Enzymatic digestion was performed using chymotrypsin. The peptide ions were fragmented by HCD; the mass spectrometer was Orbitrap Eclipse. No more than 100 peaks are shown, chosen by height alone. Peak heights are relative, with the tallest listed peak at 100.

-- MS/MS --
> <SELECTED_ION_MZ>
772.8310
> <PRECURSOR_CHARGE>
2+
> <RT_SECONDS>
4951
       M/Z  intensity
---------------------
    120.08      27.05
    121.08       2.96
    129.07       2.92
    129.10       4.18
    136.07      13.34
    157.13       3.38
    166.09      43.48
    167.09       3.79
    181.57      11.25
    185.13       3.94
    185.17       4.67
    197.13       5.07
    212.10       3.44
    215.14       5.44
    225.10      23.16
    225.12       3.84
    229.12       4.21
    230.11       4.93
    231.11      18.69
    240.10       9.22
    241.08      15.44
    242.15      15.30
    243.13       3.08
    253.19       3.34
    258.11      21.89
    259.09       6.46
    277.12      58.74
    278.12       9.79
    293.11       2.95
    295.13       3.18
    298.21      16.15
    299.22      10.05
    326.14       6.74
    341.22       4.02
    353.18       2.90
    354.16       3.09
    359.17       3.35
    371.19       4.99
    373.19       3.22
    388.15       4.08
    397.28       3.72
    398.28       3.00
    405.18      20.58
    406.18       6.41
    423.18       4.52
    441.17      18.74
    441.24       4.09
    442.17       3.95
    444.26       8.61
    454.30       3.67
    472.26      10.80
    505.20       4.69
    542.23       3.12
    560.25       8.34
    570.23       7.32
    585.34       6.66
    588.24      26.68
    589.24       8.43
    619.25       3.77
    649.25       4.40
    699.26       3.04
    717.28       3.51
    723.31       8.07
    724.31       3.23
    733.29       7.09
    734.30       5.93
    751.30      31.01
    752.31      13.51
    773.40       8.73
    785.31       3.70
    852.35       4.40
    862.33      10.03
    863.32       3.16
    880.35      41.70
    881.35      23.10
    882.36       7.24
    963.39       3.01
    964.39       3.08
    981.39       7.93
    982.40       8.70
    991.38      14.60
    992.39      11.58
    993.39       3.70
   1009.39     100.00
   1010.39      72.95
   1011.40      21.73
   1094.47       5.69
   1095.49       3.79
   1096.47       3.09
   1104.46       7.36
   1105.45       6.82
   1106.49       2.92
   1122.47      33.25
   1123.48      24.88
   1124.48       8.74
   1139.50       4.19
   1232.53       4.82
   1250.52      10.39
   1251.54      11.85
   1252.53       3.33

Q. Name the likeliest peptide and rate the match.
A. SHTDFYEEIQEF
ID confidence: very high, 99%

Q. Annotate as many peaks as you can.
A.
120.08,immonium F
121.08,immonium F iso1
136.07,immonium Y
166.09,y1
167.09,y1 iso1
215.14,internal EI-CO
225.10,b2
225.12,internal EI-H2O
230.11,internal QE-CO
240.10,internal QE-H2O
241.08,internal EE-H2O
242.15,internal IQ
243.13,internal EI
258.11,internal QE
259.09,internal EE
277.12,y2-H2O
278.12,y2-H2O iso1
293.11,internal YE
295.13,y2
326.14,b3
353.18,internal EIQ-H2O
371.19,internal EIQ
405.18,y3-H2O
406.18,y3-H2O iso1
423.18,y3
441.17,b4
442.17,b4 iso1
505.20,b8^2
560.25,a5
570.23,b5-H2O
588.24,b5
589.24,b5 iso1
723.31,a6
724.31,a6 iso1
733.29,b6-H2O
734.30,b6-H2O iso1
751.30,b6
752.31,b6 iso1
862.33,b7-H2O
880.35,b7
881.35,b7 iso1
882.36,b7 iso2
981.39,a8
982.40,a8 iso1
991.38,b8-H2O
992.39,b8-H2O iso1
993.39,b8-H2O iso2
1009.39,b8
1010.39,b8 iso1
1011.40,b8 iso2
1094.47,a9
1104.46,b9-H2O
1122.47,b9
1123.48,b9 iso1
1124.48,b9 iso2
1232.53,b10-H2O
1250.52,b10
1251.54,b10 iso1
1252.53,b10 iso2

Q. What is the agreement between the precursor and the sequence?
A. Error +0.5 ppm vs. calculated m/z 772.8306.

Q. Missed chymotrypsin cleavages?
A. missed=2; after F5 and Y6.

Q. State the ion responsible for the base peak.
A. Peak m/z 1009.39 -> b8: the first 8 residues (SHTDFYEE), charge 1+.

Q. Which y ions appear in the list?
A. y1, y2 and y3.